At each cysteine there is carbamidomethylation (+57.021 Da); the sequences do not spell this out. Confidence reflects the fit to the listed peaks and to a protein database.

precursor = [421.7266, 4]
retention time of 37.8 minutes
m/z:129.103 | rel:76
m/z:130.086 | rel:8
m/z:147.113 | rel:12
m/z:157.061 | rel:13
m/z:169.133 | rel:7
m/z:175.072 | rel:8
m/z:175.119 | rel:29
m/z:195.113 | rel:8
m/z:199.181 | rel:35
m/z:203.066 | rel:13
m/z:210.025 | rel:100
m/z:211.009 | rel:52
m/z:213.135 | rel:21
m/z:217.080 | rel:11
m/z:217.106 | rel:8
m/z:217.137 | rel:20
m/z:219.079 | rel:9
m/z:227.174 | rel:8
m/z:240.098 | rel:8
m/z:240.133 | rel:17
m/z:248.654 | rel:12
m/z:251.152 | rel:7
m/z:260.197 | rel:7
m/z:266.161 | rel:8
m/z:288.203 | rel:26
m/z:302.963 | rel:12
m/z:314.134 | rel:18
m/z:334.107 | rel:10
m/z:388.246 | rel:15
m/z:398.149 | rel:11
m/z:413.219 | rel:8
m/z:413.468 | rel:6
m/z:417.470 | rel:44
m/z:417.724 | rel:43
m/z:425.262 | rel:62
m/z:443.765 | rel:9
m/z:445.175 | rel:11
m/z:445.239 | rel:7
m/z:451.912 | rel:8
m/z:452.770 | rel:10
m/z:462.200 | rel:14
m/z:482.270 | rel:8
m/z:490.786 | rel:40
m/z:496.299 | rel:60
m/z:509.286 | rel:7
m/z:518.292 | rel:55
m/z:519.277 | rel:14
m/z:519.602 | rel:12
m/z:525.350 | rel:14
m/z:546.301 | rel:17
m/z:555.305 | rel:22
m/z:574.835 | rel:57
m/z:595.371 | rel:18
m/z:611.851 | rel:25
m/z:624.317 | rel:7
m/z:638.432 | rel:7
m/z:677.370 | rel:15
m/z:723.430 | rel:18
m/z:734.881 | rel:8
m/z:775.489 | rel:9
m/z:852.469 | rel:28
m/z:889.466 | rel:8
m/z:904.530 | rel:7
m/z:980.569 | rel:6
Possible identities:
1. KSDMLEKEQVAHIR (near certain, 99%)
Formula: C71H122N22O23S
Precursor mass error: -0.1 ppm
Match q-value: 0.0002
Protein match: Serine/threonine-protein kinase 38-like (STK38L, Q9Y2H1)
Organism: Homo sapiens
Neutral mass: 1682.877 Da
Fragment matches: [(175.072, "internal-SD-CO"), (175.119, "y1"), (203.066, "internal-SD"), (213.135, "y3++"), (248.654, "y4++"), (251.152, "internal-HI"), (288.203, "y2"), (314.134, "b3-NH3"), (334.107, "internal-SDM"), (417.470, "precursor-NH3++++"), (417.724, "precursor-NH3++++ isotope"), (425.262, "y3"), (445.175, "b4-NH3"), (451.912, "y11+++"), (462.200, "b4"), (482.270, "y8-NH3++"), (490.786, "y8++"), (496.299, "y4"), (546.301, "y9-H2O++"), (555.305, "y9++"), (595.371, "y5"), (611.851, "y10++"), (677.370, "y11++"), (723.430, "y6"), (734.881, "y12++"), (852.469, "y7"), (980.569, "y8")]

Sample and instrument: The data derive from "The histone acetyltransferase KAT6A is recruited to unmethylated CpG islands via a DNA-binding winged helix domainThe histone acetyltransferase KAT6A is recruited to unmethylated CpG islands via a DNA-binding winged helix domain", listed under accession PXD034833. The sample is from Homo sapiens. Experimental condition: strain: HEK293; material: cells; extract: FLAG immunoprecipitation. Digestion of the proteins employed trypsin. Acquisition details: instrument Q Exactive HF, fragmentation HCD.